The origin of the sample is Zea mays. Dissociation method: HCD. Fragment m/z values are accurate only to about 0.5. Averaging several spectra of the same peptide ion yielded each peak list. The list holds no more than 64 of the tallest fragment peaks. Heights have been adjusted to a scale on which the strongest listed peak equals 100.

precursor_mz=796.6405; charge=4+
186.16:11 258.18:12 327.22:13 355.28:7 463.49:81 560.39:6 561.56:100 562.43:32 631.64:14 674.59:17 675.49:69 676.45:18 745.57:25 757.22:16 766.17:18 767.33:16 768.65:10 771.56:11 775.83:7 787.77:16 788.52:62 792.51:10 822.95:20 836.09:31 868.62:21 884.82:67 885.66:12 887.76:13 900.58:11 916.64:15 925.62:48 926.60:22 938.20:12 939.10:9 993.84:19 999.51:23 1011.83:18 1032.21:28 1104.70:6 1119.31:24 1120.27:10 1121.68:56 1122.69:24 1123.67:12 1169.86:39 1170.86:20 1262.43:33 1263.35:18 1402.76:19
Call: TSTNEQGQTTDEIRKEEDPVHIIQASEK - 90%
PTMs: none | Elemental formula: C131H215N39O53 | Cleavages seen: 11 of 27 | Order not fixed by the main ion series: T1-S2, T3-E5, T10-E12, I13-D18, P19-V20, I23-K28
Fragment annotation:
186.16 11 unassigned
258.18 12 unassigned
327.22 13 unassigned
355.28 7 unassigned
463.49 81 y8++
560.39 6 unassigned
561.56 100 y10++
562.43 32 unassigned
631.64 14 y16+++
674.59 17 y17+++ or y12-H2O++
675.49 69 y6
676.45 18 y6 13C
745.57 25 unassigned
757.22 16 unassigned
766.17 18 unassigned
767.33 16 unassigned
768.65 10 unassigned
771.56 11 y7-NH3
775.83 7 unassigned
787.77 16 unassigned
788.52 62 y7
792.51 10 precursor-H2O++++
822.95 20 y21+++
836.09 31 unassigned
868.62 21 unassigned
884.82 67 y23+++
885.66 12 unassigned
887.76 13 unassigned
900.58 11 unassigned
916.64 15 unassigned
925.62 48 y8
926.60 22 y8 13C
938.20 12 unassigned
939.10 9 unassigned
993.84 19 unassigned
999.51 23 y26+++
1011.83 18 unassigned
1032.21 28 b18++
1104.70 6 y10-NH3
1119.31 24 y19++
1120.27 10 unassigned
1121.68 56 y10
1122.69 24 y10 13C
1123.67 12 unassigned
1169.86 39 y20++
1170.86 20 unassigned
1262.43 33 y22++
1263.35 18 unassigned
1402.76 19 unassigned